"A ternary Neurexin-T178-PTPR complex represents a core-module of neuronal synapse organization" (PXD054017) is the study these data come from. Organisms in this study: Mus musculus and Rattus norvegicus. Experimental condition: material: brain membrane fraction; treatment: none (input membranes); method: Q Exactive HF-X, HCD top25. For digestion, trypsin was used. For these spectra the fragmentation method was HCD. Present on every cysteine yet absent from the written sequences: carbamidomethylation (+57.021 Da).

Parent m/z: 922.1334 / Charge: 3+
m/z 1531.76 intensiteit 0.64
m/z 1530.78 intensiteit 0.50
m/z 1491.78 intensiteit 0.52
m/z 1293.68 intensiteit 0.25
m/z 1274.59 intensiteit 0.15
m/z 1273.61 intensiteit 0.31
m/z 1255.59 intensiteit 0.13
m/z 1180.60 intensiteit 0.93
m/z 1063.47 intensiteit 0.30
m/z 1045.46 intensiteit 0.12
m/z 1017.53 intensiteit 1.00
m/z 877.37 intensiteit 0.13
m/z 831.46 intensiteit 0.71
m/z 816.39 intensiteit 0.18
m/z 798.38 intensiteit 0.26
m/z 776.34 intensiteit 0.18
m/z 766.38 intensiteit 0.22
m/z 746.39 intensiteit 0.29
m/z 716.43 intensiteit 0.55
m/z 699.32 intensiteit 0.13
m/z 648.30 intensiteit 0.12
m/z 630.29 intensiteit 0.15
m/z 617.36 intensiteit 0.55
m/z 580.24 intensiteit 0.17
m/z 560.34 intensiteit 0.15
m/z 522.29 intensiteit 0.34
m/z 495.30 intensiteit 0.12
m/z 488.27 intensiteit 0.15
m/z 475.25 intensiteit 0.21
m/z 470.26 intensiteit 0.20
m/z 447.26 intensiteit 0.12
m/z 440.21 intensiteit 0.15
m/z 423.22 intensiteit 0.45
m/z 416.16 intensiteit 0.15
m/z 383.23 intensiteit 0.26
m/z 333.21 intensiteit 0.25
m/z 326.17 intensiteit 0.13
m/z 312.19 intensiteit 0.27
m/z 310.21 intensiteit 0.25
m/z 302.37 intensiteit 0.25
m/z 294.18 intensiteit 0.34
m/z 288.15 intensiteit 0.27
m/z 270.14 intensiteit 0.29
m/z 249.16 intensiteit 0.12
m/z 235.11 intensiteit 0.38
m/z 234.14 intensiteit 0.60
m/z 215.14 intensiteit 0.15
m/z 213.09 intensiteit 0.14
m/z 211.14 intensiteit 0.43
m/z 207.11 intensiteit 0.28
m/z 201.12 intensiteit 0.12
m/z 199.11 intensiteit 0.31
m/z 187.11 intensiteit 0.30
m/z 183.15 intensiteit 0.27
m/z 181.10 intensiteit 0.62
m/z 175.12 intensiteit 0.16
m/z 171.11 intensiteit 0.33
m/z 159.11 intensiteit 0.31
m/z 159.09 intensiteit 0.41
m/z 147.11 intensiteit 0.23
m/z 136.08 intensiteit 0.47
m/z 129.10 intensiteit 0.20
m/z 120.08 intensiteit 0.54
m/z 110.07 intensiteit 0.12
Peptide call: SVTISCSVGGDPLPTLYWDVGNLVSK
Confidence in the match: 50%
Runners-up: SVTLSCSVGGDPLPTLYWDVGNLVSK [50%]
Leucine and isoleucine cannot be told apart here.
Measured neutral mass: 2763.378 Da
Fragment ions (best match): 1017.53 is y(9), 1180.60 is y(10), 831.46 is y(8), 181.10 is PT-18 internal, 234.14 is y(2), 617.36 is y(6), 716.43 is y(7), 1491.78 is y(13), 136.08 is Y immonium, 423.22 is DPLP internal, 211.14 is PL internal, 159.09 is W immonium, 294.18 is LPT-18 internal, 171.11 is PT-28 internal, 199.11 is PT internal, 1273.61 is b(13), 159.11 is a(2), 1063.47 is b(11), 187.11 is b(2), 746.39 is y(13)(2+), 270.14 is b(3)-18, 288.15 is b(3), 312.19 is LPT internal, 183.15 is PL-28 internal, 383.23 is b(4)-18, 333.21 is y(3), 1293.68 is y(11), 147.11 is y(1), 475.25 is PTLY internal, 470.26 is b(5)-18, 129.10 is y(1)-18, 816.39 is b(8)-18, 215.14 is y(4)-17(2+), 560.34 is y(5), 488.27 is b(5), 630.29 is b(6)-18, 213.09 is DP internal, 326.17 is DPL internal, 1255.59 is b(13)-18, 201.12 is VT internal, 1045.46 is b(11)-18, 648.30 is b(6)